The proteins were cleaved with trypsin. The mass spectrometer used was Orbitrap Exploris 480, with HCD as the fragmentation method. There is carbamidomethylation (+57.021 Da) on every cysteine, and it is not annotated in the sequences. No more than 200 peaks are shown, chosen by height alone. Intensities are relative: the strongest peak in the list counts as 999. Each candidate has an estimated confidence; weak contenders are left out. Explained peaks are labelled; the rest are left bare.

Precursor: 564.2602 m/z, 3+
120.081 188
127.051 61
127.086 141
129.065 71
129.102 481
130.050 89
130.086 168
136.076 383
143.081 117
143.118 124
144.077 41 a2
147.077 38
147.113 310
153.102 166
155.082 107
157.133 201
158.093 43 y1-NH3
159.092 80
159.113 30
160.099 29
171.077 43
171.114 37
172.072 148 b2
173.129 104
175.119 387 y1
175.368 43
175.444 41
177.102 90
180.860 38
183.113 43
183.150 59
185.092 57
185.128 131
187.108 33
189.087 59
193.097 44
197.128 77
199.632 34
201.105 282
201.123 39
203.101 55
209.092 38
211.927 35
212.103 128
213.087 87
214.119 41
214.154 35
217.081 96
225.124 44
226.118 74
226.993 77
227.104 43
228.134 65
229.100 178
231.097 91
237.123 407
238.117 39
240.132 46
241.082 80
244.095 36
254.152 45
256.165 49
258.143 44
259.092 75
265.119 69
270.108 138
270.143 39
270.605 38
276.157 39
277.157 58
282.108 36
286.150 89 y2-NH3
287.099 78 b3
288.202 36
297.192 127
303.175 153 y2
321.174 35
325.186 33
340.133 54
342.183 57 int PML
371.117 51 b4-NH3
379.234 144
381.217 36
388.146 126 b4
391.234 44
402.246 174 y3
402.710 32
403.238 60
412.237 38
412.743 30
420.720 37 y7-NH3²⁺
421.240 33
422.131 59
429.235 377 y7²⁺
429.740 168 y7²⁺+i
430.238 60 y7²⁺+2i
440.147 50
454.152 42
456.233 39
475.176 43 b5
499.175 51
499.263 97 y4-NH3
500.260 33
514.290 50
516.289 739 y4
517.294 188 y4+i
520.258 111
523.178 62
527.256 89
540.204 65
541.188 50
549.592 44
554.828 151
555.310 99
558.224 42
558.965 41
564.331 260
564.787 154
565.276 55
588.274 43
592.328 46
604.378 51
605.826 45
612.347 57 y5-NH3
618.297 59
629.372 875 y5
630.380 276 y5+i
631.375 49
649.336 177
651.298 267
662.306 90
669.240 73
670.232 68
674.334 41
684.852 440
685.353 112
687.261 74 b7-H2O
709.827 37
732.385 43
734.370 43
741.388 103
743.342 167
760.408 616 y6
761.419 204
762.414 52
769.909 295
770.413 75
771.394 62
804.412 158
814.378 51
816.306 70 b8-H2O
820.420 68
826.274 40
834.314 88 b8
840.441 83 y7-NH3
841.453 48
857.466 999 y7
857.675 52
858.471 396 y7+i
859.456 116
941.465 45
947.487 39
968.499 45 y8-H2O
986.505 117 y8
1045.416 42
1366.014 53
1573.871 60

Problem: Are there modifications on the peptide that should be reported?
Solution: No reportable modification.

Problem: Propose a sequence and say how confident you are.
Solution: {"NGDTSTEEPMLNVQR": "99%"}